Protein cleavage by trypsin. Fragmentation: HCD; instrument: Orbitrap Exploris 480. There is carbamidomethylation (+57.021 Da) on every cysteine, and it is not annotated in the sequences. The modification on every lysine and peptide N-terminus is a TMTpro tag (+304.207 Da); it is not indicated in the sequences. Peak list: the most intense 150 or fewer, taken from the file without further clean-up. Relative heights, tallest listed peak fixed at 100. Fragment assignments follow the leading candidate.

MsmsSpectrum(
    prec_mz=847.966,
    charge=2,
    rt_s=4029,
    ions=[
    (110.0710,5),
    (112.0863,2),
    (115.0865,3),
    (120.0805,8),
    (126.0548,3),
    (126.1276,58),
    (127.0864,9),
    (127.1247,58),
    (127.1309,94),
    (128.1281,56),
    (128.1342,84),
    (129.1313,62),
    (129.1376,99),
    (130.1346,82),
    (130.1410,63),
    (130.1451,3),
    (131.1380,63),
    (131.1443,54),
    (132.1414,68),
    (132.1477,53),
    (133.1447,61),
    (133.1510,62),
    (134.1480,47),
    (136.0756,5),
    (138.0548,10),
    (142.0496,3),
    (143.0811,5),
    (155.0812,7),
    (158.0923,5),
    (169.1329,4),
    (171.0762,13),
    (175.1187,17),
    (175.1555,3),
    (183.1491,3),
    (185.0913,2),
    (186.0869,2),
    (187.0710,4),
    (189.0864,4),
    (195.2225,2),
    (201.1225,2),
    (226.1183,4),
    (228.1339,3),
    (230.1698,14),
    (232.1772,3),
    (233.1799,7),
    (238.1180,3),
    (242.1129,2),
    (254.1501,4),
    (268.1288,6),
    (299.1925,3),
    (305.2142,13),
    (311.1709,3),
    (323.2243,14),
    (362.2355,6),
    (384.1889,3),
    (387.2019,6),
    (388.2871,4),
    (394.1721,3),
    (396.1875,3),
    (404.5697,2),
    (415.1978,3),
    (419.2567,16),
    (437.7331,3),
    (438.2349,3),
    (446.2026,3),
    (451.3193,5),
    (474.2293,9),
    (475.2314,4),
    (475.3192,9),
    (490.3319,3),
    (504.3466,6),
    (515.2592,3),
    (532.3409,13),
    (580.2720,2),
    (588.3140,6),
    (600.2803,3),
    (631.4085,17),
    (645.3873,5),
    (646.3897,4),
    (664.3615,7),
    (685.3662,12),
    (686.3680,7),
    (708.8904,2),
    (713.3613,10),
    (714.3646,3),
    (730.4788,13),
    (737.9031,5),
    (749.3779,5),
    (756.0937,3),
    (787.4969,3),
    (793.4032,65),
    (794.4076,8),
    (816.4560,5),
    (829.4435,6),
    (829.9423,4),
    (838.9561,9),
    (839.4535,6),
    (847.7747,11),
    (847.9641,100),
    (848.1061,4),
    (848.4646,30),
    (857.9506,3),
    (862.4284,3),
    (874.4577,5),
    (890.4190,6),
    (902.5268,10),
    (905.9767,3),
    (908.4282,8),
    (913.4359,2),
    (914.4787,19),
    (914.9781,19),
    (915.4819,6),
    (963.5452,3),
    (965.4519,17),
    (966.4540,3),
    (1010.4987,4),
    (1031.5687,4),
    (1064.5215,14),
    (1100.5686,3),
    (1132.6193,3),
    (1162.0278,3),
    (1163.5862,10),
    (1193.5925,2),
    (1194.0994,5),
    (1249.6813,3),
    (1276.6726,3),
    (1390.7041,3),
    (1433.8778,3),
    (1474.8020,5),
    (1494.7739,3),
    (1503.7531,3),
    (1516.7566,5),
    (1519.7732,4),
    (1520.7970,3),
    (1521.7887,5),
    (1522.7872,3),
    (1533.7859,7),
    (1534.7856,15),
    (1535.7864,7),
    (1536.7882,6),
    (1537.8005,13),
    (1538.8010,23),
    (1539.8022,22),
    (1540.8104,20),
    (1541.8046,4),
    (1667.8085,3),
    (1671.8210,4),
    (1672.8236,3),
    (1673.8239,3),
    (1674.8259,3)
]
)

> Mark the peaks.
p 2+ 847.9641; reporter ion 129.1376; reporter ion 127.1309; reporter ion 128.1342; reporter ion 130.1346; reporter ion 132.1414; y7 793.4032; reporter ion 131.1380; reporter ion 130.1410; reporter ion 133.1510; reporter ion 129.1313; reporter ion 133.1447; reporter ion 126.1276; reporter ion 127.1247; reporter ion 128.1281; reporter ion 131.1443; reporter ion 132.1477; reporter ion 134.1480; p 2+ 13C 848.4646; y1 175.1187; b3 631.4085; y9 965.4519; b1 419.2567; y10 1064.5215; b2 532.3409; whole tag 305.2142; b4 730.4788; b6 902.5268; y11 1163.5862; p-H2O 2+ 838.9561; y9-H2O 2+ 474.2293; y8 908.4282; y7 13C 794.4076; y6 664.3615; a2 504.3466; y8-H2O 890.4190; p-H2O 2+ 13C 839.4535; y1-NH3 158.0923; b12 13C 1521.7887; b7 1031.5687; b5 787.4969; reporter ion 130.1451; b12 1520.7970; b12 13C2 1522.7872; b8 1132.6193; y9 13C 966.4540; y12 1276.6726; b11-NH3 1390.7041; y8-NH3 2+ 446.2026; R-NH3 immonium 112.0863

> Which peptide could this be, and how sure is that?
NLVVGDETTSSLR - near certain

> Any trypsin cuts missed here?
It has none.

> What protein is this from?
Collagen alpha-1(XIV) chain (COL14A1, Q05707), residues 740 to 752.